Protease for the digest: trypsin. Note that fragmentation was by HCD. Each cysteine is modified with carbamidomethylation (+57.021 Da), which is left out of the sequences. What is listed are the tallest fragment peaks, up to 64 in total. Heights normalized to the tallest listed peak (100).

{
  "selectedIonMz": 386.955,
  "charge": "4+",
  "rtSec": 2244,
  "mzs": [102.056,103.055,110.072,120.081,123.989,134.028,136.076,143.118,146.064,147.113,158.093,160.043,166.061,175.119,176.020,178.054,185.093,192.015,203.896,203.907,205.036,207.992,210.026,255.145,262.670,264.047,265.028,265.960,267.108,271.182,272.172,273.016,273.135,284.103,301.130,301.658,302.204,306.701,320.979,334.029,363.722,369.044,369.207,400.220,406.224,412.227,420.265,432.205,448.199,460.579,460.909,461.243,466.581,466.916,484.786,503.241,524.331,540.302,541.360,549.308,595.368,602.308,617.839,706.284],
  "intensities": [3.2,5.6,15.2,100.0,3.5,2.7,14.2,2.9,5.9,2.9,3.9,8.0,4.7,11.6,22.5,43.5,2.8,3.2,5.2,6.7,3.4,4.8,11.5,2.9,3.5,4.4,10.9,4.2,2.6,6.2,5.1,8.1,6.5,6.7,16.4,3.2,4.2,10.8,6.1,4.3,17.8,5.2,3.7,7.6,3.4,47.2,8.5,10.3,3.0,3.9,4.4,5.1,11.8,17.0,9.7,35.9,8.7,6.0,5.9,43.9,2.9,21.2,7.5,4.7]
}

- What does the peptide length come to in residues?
  Residues: 12.

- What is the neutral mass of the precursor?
  First m/z − 1.00728, then × 4: 1543.791 Da.

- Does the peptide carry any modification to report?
  No modification to report.

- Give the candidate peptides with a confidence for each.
  FYHEELNAPIRR
P(correct): 99%

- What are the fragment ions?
  102.056	imm(E)
110.072	imm(H)
120.081	imm(F)
136.076	imm(Y)
158.093	y1-NH3
175.119	y1
262.670	y4-NH3++
267.108	internal HE
271.182	y4++
273.135	internal YH-CO
301.130	internal YH
306.701	y5++
363.722	y6++
412.227	y10+++
420.265	y7++
448.199	b3
466.581	y11+++
466.916	y11+++ isotope
484.786	y8++
524.331	y4-NH3
540.302	y9-H2O++
541.360	y4
549.308	y9++
595.368	y5-NH3
617.839	y10++
706.284	b5